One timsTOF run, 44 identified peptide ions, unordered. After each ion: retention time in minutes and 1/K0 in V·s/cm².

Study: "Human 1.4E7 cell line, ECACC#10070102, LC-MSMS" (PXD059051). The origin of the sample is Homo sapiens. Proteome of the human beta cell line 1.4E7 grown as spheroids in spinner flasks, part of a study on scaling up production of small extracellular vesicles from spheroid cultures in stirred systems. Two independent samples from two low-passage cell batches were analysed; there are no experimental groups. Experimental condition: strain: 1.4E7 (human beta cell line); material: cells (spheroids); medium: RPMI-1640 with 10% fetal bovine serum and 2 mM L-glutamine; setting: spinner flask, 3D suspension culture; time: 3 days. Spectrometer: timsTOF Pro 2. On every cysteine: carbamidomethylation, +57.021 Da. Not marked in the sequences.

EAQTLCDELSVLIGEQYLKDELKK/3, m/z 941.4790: 40.9 min, 1/K0 1.140
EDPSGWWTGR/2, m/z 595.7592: 27.2 min, 1/K0 0.859
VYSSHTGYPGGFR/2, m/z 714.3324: 13.2 min, 1/K0 0.984
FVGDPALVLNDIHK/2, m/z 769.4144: 32.1 min, 1/K0 1.089
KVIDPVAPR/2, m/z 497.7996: 10.5 min, 1/K0 0.831
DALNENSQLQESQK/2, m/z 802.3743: 11.8 min, 1/K0 1.012
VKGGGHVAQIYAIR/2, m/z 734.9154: 12.8 min, 1/K0 1.005
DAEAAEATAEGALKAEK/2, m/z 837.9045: 20.6 min, 1/K0 1.132
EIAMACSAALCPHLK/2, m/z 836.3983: 23.8 min, 1/K0 1.137
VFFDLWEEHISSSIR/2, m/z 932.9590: 38.3 min, 1/K0 1.159
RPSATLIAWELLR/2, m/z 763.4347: 37.0 min, 1/K0 1.031
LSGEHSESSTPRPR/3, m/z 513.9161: 5.1 min, 1/K0 0.807
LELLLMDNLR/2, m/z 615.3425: 38.8 min, 1/K0 0.936
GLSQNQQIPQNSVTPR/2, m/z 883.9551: 15.0 min, 1/K0 1.075
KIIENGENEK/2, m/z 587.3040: 5.0 min, 1/K0 0.899
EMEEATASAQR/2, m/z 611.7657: 7.0 min, 1/K0 0.870
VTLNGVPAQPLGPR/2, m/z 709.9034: 24.8 min, 1/K0 0.959
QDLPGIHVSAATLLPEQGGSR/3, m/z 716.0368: 31.9 min, 1/K0 0.990
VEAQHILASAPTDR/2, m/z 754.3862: 15.2 min, 1/K0 1.017
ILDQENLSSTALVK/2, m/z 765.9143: 26.0 min, 1/K0 1.026
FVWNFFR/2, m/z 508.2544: 39.8 min, 1/K0 0.802
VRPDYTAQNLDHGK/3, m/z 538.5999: 9.1 min, 1/K0 0.831
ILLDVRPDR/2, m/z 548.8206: 19.6 min, 1/K0 0.882
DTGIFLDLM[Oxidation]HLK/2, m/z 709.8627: 35.6 min, 1/K0 1.021
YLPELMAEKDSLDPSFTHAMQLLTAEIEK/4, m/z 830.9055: 42.2 min, 1/K0 1.034
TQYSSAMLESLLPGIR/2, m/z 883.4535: 40.7 min, 1/K0 1.222
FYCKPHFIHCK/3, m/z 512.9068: 9.8 min, 1/K0 0.805
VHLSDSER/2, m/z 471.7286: 5.7 min, 1/K0 0.808
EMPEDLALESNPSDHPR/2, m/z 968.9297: 22.3 min, 1/K0 1.207
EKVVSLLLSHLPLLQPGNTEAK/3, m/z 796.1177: 40.1 min, 1/K0 0.927
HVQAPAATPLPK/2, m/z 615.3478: 11.7 min, 1/K0 0.944
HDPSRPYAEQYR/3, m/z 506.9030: 7.8 min, 1/K0 0.803
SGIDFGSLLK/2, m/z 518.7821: 35.8 min, 1/K0 0.826
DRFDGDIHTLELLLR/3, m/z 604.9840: 39.5 min, 1/K0 0.852
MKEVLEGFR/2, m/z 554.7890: 18.7 min, 1/K0 0.891
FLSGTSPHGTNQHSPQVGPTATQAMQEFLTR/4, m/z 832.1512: 32.2 min, 1/K0 1.080
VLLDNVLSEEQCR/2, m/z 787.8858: 30.4 min, 1/K0 1.034
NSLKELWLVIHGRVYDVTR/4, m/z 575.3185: 35.4 min, 1/K0 0.814
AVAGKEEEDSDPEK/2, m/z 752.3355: 5.3 min, 1/K0 0.989
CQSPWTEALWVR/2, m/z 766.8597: 36.2 min, 1/K0 1.009
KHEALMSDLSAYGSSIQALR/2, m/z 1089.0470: 31.3 min, 1/K0 1.239
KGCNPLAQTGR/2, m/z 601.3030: 8.1 min, 1/K0 0.887
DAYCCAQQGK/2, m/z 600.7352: 6.2 min, 1/K0 0.872
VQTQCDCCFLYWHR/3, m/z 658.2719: 27.6 min, 1/K0 0.869